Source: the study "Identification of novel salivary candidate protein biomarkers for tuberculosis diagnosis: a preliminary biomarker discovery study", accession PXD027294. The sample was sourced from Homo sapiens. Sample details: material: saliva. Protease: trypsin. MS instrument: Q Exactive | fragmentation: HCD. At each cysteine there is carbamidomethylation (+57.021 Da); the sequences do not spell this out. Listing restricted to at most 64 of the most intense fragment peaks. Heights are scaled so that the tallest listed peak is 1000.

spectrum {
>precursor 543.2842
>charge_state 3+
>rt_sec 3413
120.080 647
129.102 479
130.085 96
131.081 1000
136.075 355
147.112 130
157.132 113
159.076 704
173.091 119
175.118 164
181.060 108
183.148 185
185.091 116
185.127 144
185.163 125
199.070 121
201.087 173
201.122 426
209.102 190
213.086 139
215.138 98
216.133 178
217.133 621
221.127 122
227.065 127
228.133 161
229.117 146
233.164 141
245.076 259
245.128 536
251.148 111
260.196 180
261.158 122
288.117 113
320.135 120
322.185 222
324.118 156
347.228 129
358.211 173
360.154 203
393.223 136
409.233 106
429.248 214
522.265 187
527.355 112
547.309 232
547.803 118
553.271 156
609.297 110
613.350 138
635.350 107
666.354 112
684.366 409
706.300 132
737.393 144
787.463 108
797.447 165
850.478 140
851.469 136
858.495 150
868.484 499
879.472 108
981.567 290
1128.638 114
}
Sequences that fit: {"SAEDPFIAIHAESKL": "99%"}
Mods: none
Molecular formula: C73H114N18O24
Monoisotopic mass: 1626.8253 Da
Explained intensity: 43%
Backbone bonds with an ion: 11 of 14
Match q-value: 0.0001
Specificity: one end was not made by the enzyme
Residues whose order the peaks leave open: S1-A2, A11-E12, K14-L15
Peak assignments: {"120.080": "immonium F", "131.081": "a2", "159.076": "b2", "260.196": "y2", "288.117": "b3", "322.185": "AIH internal", "347.228": "y3", "358.211": "PFI internal", "360.154": "DPF internal", "393.223": "AIHA internal", "429.248": "PFIA internal", "547.309": "y5", "613.350": "y11++", "666.354": "y6-H2O", "684.366": "y6", "797.447": "y7", "850.478": "y8-H2O", "868.484": "y8", "981.567": "y9", "1128.638": "y10"}